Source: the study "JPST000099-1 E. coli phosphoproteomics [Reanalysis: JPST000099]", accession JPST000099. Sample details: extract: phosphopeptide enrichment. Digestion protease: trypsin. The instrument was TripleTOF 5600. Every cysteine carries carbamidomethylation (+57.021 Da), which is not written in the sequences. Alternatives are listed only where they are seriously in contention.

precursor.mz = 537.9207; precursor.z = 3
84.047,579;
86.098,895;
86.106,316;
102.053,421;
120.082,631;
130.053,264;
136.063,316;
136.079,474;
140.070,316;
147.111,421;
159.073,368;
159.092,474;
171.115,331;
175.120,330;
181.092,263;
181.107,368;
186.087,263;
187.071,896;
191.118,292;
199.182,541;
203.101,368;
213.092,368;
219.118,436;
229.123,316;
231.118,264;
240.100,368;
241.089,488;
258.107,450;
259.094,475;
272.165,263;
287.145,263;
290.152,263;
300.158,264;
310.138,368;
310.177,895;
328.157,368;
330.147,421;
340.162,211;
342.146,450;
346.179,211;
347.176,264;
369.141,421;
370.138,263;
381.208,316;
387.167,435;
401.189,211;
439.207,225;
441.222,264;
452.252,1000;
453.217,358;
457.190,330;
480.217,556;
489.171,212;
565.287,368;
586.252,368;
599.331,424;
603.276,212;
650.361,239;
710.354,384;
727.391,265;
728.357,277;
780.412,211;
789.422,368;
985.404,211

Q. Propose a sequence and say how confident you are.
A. DALPTEEEQFAAYK
How sure: 99%

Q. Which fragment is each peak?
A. immonium L/I (86.098), immonium F (120.082), y1 (147.111), b2 (187.071), a3 (272.165), internal-FAA (290.152), b3 (300.158), y2 (310.177), y3 (381.208), y4 (452.252), internal-FAAY (453.217), y6-NH3 (710.354), y6 (727.391)

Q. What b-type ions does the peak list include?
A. b2 and b3.